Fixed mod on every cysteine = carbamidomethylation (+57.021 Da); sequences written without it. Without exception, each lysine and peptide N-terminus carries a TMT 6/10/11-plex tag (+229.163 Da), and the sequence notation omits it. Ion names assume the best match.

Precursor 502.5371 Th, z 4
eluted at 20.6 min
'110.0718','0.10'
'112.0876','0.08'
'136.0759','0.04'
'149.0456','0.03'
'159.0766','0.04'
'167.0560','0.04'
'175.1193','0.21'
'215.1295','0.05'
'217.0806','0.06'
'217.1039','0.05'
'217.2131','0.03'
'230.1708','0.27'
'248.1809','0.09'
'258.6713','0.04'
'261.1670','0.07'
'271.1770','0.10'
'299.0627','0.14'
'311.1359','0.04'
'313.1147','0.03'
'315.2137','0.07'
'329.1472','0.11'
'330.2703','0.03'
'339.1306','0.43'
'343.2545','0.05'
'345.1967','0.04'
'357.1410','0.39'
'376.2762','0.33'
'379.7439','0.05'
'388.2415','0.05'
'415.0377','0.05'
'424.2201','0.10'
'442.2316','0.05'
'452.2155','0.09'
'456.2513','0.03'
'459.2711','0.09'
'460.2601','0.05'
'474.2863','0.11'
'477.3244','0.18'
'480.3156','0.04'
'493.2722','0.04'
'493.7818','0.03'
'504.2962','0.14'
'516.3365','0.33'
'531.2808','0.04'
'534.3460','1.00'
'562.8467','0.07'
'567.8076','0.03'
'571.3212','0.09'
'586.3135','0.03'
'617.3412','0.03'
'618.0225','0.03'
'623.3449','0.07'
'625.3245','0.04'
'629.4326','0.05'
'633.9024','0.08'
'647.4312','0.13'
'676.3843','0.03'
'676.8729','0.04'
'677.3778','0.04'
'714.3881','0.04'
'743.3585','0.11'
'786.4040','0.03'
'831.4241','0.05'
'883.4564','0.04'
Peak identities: 376.2762 = y1 | 623.3449 = y3 | 786.4040 = y4 | 883.4564 = y5 | 442.2316 = y5^2 | 343.2545 = b1 | 480.3156 = b2 | 562.8467 = b6^2 | 676.3843 = y7-H2O^2 | 676.8729 = y7-NH3^2 | 110.0718 = imm. H | 136.0759 = imm. Y | 230.1708 = tag ion | 677.3778 = y7-NH3^2 13C
Possible peptides: {"IHTGEKPYSCK": "90%"}
Molecular formula: C81[13C]12H150N19[15N]3O24S
Monoisotopic mass: 2006.1228 Da
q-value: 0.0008
Residues whose order the peaks leave open: T3-K6, S9-C10

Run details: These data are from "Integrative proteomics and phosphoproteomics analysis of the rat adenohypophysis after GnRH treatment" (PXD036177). This sample is of Rattus norvegicus origin. Experimental condition: material: adenohypophysis; multiplexed conditions: negative control and GnRH (gonadorelin) treated. For digestion, trypsin was used. Instrument: Q Exactive HF, HCD.